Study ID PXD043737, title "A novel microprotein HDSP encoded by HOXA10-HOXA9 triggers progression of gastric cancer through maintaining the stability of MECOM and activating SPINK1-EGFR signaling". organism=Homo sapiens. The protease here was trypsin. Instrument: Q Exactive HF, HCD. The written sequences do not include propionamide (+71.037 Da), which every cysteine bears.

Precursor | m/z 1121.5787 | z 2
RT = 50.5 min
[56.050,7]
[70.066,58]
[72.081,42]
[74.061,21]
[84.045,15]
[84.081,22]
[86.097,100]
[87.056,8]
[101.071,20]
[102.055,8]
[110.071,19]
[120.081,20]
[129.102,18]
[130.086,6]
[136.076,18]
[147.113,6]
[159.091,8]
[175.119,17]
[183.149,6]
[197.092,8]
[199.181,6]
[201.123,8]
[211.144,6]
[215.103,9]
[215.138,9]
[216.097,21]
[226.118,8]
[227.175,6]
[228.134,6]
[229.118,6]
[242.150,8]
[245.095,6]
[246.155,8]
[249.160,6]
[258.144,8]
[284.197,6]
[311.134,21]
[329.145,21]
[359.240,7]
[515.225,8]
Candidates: {"[Acetyl]-ATNWGSLLQDKQQLEELAR": "90%"}
Modified residues: acetylation on the N-terminus
Molecular formula: C97H156N28O33
Precursor error: +1.7 ppm
Explained intensity: 51%
Bonds covered: 6 of 18
Protein match: Glutathione synthetase (GSS, P48637)
Neutral mass: 2241.143 Da
Marked peaks:
74.06	immonium T
84.05	immonium E-H2O
84.08	immonium K-NH3
86.10	immonium L/I
87.06	immonium N
101.07	immonium Q
102.06	immonium E
159.09	immonium W
175.12	y1+
197.09	b2-H2O+
215.10	b2+
246.16	y2+
258.14	int. GSL
311.13	b3-H2O+
329.15	b3+
359.24	y3+
515.23	b4+